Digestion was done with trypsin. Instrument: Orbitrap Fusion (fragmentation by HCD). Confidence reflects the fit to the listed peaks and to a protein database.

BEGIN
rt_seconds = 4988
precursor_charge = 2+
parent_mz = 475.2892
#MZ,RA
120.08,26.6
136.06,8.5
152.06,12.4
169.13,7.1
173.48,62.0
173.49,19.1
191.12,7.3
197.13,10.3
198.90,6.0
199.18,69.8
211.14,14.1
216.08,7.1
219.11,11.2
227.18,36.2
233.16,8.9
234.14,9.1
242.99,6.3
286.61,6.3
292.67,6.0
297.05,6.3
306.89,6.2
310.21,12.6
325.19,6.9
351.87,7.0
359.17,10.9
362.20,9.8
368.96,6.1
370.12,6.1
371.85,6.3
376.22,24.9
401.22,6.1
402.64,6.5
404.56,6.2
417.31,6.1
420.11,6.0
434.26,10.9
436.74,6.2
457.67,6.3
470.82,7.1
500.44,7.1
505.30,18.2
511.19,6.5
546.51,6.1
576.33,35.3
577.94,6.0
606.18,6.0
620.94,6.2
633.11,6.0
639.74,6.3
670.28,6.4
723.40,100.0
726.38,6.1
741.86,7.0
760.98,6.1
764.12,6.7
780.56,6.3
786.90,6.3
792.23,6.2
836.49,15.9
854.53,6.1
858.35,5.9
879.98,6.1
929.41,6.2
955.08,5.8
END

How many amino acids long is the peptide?
9 residues.

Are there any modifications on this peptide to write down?
Modifications to report: none.

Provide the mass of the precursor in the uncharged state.
948.564 Da, i.e. (m/z − 1.00728) × 2.

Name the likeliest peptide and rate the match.
LLFAASLSK 0.99

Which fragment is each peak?
m/z 723.40: y7
m/z 199.18: a2
m/z 227.18: b2
m/z 576.33: y6
m/z 120.08: Imm-F
m/z 505.30: y5
m/z 836.49: y8
m/z 219.11: int FA
m/z 434.26: y4
m/z 362.20: y7++
m/z 234.14: y2
m/z 191.12: int FA-CO

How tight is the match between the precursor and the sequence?
The mass error is -0.6 ppm, as the calculated m/z is 475.2895.

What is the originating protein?
Uncharacterized protein (CHLRE_05g230850v5, A0A2K3DRY6), residues 99 to 107.

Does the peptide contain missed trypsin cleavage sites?
No missed sites.